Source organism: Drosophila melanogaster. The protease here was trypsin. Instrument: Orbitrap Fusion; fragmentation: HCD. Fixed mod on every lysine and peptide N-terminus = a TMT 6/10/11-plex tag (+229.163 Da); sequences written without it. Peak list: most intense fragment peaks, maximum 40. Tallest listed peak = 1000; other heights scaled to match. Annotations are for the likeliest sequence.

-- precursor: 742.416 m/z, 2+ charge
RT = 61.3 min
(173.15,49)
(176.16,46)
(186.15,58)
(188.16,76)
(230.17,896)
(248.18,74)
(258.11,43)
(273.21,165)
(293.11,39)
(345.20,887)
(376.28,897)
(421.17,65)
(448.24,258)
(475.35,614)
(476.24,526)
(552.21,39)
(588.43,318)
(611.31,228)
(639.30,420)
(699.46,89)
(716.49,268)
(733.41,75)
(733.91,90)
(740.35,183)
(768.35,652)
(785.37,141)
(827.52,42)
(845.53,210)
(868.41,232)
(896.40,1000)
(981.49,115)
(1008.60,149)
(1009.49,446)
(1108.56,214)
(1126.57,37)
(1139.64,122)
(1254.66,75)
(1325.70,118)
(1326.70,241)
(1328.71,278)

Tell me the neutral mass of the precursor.
By the relation M = (m/z − 1.00728) × 2, M is 1482.817 Da.

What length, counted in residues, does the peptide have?
8 residues long.

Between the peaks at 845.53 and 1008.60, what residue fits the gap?
A gap of 163.07 fits tyrosine (Y), residue mass 163.06.

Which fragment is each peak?
230.17 is whole tag; 258.11 is int EQ; 293.11 is int YE; 345.20 is b1+; 376.28 is y1+; 421.17 is int YEQ; 448.24 is a2+; 475.35 is y2+; 476.24 is b2+; 552.21 is int MYEQ; 588.43 is y3+; 611.31 is a3+; 639.30 is b3+; 699.46 is y4-NH3+; 716.49 is y4+; 733.41 is prec-H2O++; 733.91 is prec-NH3++; 740.35 is a4+; 768.35 is b4+; 827.52 is y5-H2O+; 845.53 is y5+; 868.41 is a5+; 896.40 is b5+; 981.49 is a6+; 1008.60 is y6+; 1009.49 is b6+; 1108.56 is b7+; 1139.64 is y7+

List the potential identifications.
DMYEQIVK
Certainty: 0.99

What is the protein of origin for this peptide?
Acetyl-CoA carboxylase, isoform A (Acc, A1Z784), residues 2186 to 2193.